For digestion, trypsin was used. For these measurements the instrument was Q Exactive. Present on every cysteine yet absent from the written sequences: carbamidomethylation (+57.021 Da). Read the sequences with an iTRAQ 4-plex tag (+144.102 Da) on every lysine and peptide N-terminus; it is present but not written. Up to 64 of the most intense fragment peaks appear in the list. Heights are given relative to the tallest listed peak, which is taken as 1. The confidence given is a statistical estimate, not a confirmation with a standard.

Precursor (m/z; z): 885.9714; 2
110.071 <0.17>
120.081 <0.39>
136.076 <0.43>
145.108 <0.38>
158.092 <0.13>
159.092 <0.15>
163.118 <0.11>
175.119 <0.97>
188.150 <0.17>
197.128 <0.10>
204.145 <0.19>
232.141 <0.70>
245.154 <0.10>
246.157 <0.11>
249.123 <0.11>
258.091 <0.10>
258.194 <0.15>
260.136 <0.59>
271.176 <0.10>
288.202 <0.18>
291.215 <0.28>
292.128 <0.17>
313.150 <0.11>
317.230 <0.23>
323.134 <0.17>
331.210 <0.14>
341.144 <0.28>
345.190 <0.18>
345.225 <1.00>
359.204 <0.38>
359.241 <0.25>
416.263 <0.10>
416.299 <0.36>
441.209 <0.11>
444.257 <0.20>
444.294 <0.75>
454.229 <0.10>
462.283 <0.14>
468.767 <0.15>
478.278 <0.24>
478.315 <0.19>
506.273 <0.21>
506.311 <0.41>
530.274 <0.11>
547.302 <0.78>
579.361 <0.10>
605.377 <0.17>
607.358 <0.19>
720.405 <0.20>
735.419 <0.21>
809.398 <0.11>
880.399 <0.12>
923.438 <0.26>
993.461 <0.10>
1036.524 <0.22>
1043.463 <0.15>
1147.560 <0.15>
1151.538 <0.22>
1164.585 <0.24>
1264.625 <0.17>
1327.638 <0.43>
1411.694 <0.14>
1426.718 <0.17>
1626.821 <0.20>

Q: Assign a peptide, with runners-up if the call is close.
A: SLVYQLNFDQMLR (prob. 99%)

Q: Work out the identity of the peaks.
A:
120.081  Imm-F
136.076  Imm-Y
145.108  whole tag
158.092  y1-NH3
175.119  y1
204.145  a1
232.141  b1
271.176  y2-NH3
288.202  y2
292.128  internal-YQ
317.230  a2
345.225  b2
416.299  a3
444.294  b3
530.274  y4-NH3
547.302  y4
579.361  a4
607.358  b4
735.419  b5
809.398  y6
923.438  y7
1036.524  y8
1147.560  y9-NH3
1164.585  y9
1327.638  y10
1426.718  y11

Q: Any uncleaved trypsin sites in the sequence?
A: None.